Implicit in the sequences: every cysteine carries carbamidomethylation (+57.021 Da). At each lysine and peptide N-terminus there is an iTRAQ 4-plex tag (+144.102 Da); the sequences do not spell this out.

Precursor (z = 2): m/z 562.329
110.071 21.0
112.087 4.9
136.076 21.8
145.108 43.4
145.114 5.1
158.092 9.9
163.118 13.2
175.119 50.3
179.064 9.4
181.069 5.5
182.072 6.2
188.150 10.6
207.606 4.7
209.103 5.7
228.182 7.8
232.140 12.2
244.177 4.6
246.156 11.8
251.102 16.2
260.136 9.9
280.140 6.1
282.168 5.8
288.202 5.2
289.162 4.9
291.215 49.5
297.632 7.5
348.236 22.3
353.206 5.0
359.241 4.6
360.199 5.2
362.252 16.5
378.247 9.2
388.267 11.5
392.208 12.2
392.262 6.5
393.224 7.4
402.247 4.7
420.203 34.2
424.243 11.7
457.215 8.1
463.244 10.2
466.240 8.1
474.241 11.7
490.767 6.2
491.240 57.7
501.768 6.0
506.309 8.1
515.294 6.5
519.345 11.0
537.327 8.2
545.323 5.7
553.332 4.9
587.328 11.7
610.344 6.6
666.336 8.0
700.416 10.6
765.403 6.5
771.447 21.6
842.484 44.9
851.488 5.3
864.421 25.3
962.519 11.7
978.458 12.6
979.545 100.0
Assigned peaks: 175.119 (y1), 360.199 (y3), 474.241 (y5), 587.328 (y6), 700.416 (y7), 771.447 (y8), 842.484 (y9), 282.168 (b1), 353.206 (b2), 424.243 (b3), 537.327 (b4), 158.092 (y1-NH3), 457.215 (y5-NH3), 110.071 (H immonium), 112.087 (R-NH3 immonium), 145.108 (cleaved tag)
Leading candidate: HAALLGGGQR
Estimated probability: 90%
Modified residues: only the fixed ones
Molecular formula: C45[13C]3H82N17[15N]O13
Monoisotopic mass: 1122.6380 Da
Explained intensity: 30%
Bonds covered: 7 of 9
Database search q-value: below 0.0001
Taxon: Mus musculus
Measured neutral mass: 1122.643 Da

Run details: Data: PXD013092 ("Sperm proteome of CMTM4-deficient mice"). Source organism: Mus musculus. The sample: material: sperm; itraq mix: Cmtm4 knockout and wild type. Digestion of the proteins employed trypsin. Measurements were performed with Q Exactive as the instrument.